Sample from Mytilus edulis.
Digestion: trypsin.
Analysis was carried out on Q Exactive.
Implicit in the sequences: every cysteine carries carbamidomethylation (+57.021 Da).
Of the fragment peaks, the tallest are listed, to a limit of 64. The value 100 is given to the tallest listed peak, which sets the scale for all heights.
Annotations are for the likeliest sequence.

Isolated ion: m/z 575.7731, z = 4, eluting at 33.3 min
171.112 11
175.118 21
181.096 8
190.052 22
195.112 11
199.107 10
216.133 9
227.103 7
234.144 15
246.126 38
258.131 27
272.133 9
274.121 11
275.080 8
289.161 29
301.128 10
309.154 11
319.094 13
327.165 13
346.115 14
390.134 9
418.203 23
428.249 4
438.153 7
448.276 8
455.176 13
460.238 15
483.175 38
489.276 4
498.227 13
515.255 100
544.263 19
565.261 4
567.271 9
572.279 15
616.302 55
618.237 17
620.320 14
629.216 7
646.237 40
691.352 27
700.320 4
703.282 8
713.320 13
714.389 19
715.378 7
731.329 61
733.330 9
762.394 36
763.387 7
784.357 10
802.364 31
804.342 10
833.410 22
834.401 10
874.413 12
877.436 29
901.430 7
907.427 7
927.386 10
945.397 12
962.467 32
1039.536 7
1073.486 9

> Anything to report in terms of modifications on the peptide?
No.

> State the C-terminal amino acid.
Arginine, written R.

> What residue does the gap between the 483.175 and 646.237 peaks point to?
A residue mass of 163.063, that of tyrosine (Y), matches the observed gap of 163.062.

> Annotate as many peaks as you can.
y1 175.118
y2 289.161
y3 418.203
y4 515.255
y4++ 258.131
y5 616.302
y6 731.329
y7 802.364
y8 901.430
b2 275.080
b3 346.115
b4 483.175
b5 646.237
b9 1073.486
b12++ 700.320
y2-NH3 272.133
y4-NH3 498.227
y6-H2O 713.320
y7-H2O 784.357
b5-NH3 629.216
int. VA 171.112
int. PT-H2O 181.096
int. PT 199.107
int. PE 227.103
int. HY 301.128
int. PTQ-H2O 309.154
int. PTQ 327.165
int. PTTK 428.249

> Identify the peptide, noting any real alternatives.
CNAHYPTTKPTQVADTPENR
Confidence in the match: very strong